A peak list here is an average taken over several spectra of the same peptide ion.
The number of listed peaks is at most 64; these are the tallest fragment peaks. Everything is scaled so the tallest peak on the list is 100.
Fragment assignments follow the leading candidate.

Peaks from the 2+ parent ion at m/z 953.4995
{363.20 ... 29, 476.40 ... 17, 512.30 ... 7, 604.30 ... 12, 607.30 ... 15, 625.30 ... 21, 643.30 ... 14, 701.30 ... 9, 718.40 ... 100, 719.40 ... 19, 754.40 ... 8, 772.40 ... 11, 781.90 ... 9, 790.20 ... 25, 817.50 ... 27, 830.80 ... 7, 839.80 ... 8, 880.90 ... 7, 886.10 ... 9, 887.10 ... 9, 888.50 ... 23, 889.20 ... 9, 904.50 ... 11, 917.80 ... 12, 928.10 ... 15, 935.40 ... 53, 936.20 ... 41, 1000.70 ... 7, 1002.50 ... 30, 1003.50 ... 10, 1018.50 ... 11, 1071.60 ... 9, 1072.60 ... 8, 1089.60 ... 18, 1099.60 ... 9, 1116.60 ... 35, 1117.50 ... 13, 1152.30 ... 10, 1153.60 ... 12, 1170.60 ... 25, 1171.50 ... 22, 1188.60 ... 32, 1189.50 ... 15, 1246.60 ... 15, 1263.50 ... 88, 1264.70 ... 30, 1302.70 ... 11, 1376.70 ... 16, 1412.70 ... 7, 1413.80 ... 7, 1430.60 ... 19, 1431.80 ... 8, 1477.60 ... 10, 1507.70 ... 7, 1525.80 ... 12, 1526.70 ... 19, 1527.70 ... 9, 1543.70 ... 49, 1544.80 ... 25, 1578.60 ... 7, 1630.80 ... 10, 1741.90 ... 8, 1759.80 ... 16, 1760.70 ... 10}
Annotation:
363.20: y3
476.40: y4
604.30: y5
718.40: y6
817.50: y7
888.50: y8
1002.50: y9
1116.60: y10
1263.50: y11
1376.70: y12
1477.60: y13
1578.60: y14
839.80: y15++
643.30: b6
904.50: b8
1018.50: b9
1089.60: b10
1188.60: b11
1302.70: b12
1430.60: b13
1543.70: b14
1630.80: b15
1759.80: b16
701.30: y6-NH3
1099.60: y10-NH3
1246.60: y11-NH3
512.30: b5-H2O
625.30: b6-H2O
772.40: b7-H2O
1000.70: b9-H2O
1071.60: b10-H2O
1170.60: b11-H2O
1412.70: b13-H2O
1413.80: b13-NH3
1525.80: b14-H2O
1526.70: b14-NH3
1741.90: b16-H2O
790.20: b7 or y14++
719.40: y6 M+1
1003.50: y9 M+1
1117.50: y10 M+1
1171.50: b11-H2O M+1
1189.50: b11 M+1
1264.70: y11 M+1
1527.70: b14-NH3 M+1
1544.80: b14 M+1
1760.70: b16 M+1
Peptide candidates:
#1 DLVTTIFNNAVNQLSEK [0.99]
Modifications: none; Calculated monoisotopic mass: 1904.9844 Da; Share of listed intensity explained: 80%; Cleavages seen: 15 of 16; Protein match: ATP-dependent RNA helicase mtr4 (mtr4, O14232); Protein's organism: Schizosaccharomyces pombe; Order taken from the database: D1-L2

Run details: The biological material was derived from Schizosaccharomyces pombe. Ions fragmented via CID. Fragments were measured at unit resolution, so match them within 0.5 m/z.